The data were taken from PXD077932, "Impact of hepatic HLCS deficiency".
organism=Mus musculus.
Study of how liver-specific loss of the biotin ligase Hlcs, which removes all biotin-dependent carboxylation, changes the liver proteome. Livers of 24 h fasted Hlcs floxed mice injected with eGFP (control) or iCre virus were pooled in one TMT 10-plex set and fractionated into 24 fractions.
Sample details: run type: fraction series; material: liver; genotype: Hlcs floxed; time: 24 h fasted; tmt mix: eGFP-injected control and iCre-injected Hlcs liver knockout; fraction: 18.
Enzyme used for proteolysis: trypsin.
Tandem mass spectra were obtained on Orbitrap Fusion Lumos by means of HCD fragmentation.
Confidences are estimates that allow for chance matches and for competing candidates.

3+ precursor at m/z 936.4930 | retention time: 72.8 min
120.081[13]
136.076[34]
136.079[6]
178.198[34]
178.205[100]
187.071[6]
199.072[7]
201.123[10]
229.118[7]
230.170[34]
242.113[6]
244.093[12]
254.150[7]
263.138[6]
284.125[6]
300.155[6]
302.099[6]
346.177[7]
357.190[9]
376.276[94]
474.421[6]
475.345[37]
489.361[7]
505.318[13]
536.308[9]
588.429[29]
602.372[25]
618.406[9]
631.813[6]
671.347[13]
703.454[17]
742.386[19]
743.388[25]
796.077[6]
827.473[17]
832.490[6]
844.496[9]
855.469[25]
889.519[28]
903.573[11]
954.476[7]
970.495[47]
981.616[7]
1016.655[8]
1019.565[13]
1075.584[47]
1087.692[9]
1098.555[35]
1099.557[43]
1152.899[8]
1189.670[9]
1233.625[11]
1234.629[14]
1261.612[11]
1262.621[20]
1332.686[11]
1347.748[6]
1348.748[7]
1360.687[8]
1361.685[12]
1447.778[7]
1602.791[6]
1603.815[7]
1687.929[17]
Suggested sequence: RAEISNAIDQYVTGTIGEGEDLVK[+229.1629]
Assignment confidence: 99%
Alternative assignments: none
Mods: a TMT 6/10/11-plex tag on K24; Precursor mass error: +0.7 ppm; Backbone bonds with an ion: 14 of 23; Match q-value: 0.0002; Species: Mus musculus; Order not shown by the fragments: R1-E3, I4-N6, T13-I16, G17-E18, G19-E20
Explained peaks: 376.276 y1, 970.495 b9, 1075.584 y8, 1099.557 b10 13C, 475.345 y2, 1098.555 b10, 230.170 cleaved tag, 136.076 Y immonium, 588.429 y3, 889.519 y6, 855.469 b8, 742.386 b7, 827.473 a8, 703.454 y4, 1234.629 a11 13C, 671.347 b6, 1361.685 b12 13C, 244.093 DQ internal, 1233.625 a11, 1261.612 b11, 1332.686 a12, 201.123 IS internal, 357.190 b3, 1360.687 b12, 1447.778 y12, 229.118 ID internal, 187.071 GE internal, 302.099 GED internal, 1602.791 b15-NH3, 300.155 AID internal, 263.138 YV internal